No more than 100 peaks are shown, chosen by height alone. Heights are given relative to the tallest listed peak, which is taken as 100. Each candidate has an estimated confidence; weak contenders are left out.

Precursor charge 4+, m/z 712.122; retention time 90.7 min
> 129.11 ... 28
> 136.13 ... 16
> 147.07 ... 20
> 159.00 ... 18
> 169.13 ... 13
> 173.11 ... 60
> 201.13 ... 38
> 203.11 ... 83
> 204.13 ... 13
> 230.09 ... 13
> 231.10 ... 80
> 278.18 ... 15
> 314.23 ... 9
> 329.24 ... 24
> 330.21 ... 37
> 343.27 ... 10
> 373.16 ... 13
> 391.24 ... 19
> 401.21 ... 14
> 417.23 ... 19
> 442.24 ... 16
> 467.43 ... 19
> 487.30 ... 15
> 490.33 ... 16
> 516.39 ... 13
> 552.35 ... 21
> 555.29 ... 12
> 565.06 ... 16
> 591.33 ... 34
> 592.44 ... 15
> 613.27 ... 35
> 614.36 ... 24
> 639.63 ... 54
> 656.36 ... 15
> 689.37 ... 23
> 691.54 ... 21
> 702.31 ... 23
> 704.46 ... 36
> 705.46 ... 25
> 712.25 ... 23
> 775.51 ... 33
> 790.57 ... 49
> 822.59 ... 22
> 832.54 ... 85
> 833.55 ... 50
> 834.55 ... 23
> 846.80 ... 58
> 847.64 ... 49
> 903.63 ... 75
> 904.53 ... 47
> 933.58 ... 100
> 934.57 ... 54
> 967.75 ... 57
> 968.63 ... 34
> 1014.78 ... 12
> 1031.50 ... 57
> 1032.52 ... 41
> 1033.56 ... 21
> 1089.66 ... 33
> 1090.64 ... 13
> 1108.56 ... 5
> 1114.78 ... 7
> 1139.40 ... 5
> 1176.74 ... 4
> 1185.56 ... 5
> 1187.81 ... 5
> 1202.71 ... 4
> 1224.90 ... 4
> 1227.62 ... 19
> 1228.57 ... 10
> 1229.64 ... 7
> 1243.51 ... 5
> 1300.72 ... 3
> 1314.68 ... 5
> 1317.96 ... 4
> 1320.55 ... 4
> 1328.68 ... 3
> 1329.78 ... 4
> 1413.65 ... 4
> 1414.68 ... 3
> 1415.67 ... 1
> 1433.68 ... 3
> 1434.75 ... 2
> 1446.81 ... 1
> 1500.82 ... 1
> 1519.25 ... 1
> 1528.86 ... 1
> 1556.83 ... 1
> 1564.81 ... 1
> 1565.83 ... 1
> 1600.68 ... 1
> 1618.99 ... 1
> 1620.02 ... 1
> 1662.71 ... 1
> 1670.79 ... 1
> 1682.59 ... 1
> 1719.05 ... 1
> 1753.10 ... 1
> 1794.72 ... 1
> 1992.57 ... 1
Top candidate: MVVASDKDGQPVTAEDLGVTGALTVLMK
P(correct): 99%
Alternative assignments: -
Modifications: none; Formula: C122H209N31O42S2; Theoretical neutral mass: 2844.4613 Da; Share of listed intensity explained: 58%; Cleavages seen: 21 of 27; Protein match: Monofunctional C1-tetrahydrofolate synthase, mitochondrial (Mthfd1l, Q3V3R1); Precursor neutral mass: 2844.459 Da; Order not shown by the fragments: M1-V2, S5-G9, G18-V19
What each peak is:
y9: 933.58
y8: 832.54
a2: 203.11
b2: 231.10
b9: 903.63
b10: 1031.50
y9 13C: 934.57
y8 13C: 833.55
b9 13C: 904.53
b10 13C: 1032.52
b4(2+): 201.13
b3: 330.21
y6: 704.46
y5: 591.33
y11: 1089.66
y7: 775.51
y1-H2O: 129.11
b16(2+): 822.59
b14-H2O(2+): 691.54
y1: 147.07
y8(2+): 417.23
y9(2+): 467.43
y3: 391.24
b12: 1227.62
b11(2+): 565.06
y4: 490.33
y5 13C: 592.44
y2: 278.18
b4: 401.21
b10(2+): 516.39
y3-H2O or a4: 373.16
y11 13C: 1090.64
b12 13C: 1228.57
y12: 1202.71
y13: 1317.96
b13: 1328.68
y14: 1446.81
y16: 1618.99
y16 13C: 1620.02

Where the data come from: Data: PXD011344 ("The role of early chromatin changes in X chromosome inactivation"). Sample origin: Mus musculus. Sample conditions: strain: TX1072 female embryonic stem cell line or derived clone; material: embryonic stem cell nuclear extract; extract: anti-FLAG immunoprecipitation, on-bead digest. Proteolysis was carried out with trypsin. Acquisition: HCD on Orbitrap Fusion. Fragment masses are of low resolution, good to about 0.5 m/z.